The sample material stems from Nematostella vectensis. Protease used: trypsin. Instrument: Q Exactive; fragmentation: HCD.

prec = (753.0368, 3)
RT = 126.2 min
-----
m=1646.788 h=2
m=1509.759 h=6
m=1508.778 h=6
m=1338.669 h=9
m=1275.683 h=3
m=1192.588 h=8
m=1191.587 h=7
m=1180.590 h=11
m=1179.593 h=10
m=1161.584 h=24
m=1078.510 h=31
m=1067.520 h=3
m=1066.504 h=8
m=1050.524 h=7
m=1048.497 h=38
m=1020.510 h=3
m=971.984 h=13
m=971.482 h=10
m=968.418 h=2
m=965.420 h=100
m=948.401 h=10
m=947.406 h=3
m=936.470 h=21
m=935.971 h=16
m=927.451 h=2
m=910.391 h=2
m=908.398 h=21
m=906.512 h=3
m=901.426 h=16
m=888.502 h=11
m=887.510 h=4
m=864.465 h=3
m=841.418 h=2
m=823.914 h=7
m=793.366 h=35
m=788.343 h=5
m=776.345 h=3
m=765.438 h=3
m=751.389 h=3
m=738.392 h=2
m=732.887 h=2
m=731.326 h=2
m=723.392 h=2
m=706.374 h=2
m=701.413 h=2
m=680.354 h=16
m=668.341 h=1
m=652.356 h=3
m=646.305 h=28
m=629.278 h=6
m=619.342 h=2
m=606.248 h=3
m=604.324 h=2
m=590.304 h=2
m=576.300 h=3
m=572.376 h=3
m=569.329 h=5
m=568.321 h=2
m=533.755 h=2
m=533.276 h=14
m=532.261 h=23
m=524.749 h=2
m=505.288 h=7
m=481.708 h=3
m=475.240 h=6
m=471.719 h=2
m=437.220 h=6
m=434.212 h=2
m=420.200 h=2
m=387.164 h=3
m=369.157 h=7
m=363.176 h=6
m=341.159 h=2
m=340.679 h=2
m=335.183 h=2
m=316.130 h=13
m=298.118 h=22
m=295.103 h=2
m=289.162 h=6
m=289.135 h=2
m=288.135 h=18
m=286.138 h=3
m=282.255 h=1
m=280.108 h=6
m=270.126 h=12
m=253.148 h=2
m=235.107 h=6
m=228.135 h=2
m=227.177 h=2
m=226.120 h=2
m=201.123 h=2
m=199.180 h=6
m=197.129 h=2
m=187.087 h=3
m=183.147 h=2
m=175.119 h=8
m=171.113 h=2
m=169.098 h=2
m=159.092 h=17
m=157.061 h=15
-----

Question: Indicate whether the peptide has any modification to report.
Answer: The answer is no.

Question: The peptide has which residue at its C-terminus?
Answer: R = arginine.

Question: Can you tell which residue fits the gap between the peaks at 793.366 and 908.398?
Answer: The two peaks differ by 115.032; this matches aspartate (D), residue mass 115.027.

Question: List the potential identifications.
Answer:
1. EWAPGAHGLFLIGDFNGWNR, almost certain

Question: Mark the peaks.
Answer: immonium W 159.09, int. AP 169.10, int. GL 171.11, y1 175.12, int. LI-28 199.18, int. APG 226.12, int. LI 227.18, int. IGD 286.14, a2 288.14, y2 289.16, b2-18 298.12, b2 316.13, int. PGAH 363.18, b3-18 369.16, b3 387.16, int. PGAHG 420.20, y3 475.24, b10-18^2 524.75, y4 532.26, b10^2 533.76, b11^2 590.30, y5-17 629.28, y5 646.31, b7-18 731.33, y6-17 776.35, b8-18 788.34, y6 793.37, b9-18 901.43, y7 908.40, y17-17^2 927.45, y17^2 935.97, y17^2 M+1 936.47, y8-18 947.41, y8-17 948.40, y8 965.42, y18^2 971.48, y18^2 M+1 971.98, b10-18 1048.50, b10 1066.50, y9 1078.51, b11-18 1161.58, b11 1179.59, b11 M+1 1180.59, y10 1191.59, y10 M+1 1192.59, y11 1338.67, y13 1508.78

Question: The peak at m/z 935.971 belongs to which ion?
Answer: Ion: y17^2. m/z: 935.971. Corresponds to the last 17 residues (PGAHGLFLIGDFNGWNR), charge 2+.

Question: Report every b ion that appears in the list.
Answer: b2, b3, b10 and b11.

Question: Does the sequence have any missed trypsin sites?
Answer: Count: 0.